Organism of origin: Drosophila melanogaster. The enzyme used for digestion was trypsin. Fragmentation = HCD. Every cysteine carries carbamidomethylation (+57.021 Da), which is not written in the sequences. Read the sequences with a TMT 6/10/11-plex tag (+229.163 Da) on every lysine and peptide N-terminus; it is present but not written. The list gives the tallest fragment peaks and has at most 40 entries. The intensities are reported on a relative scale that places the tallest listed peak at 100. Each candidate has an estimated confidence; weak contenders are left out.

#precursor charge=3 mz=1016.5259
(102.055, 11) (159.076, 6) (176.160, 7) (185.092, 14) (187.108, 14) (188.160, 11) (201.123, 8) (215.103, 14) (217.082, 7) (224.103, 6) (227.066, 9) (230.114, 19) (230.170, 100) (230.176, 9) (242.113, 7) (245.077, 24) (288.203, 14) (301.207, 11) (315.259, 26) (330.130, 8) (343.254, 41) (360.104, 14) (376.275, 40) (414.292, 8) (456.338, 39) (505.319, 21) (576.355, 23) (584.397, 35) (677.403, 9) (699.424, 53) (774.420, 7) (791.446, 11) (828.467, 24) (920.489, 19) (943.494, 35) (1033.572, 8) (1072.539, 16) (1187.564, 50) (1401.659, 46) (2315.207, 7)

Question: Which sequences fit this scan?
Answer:
* ILQDEDEDVDILGTTQIENTAEK, confident

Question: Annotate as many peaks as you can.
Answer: tag ion (230.17), b4 (699.42), b8 (1187.56), b10 (1401.66), b1 (343.25), y1 (376.28), b2 (456.34), b6 (943.49), b3 (584.40), a1 (315.26), b5 (828.47), int(DE) (245.08), y3 (576.36), y2 (505.32), y6 (920.49), int(TQ) (230.11), b7 (1072.54), int(DED) (360.10), int(DV-CO) (187.11), int(DV) (215.10), y5 (791.45), imm. E (102.06), y4 (677.40), int(DE-H2O) (227.07), int(DVD) (330.13), y7 (1033.57), int(DE-CO) (217.08), y5-NH3 (774.42), int(GT) (159.08)

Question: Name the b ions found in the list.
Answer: b1, b2, b3, b4, b5, b6, b7, b8 and b10.

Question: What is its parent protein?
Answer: Zinc finger protein indra (indra, Q8IRH5), residues 483 to 505.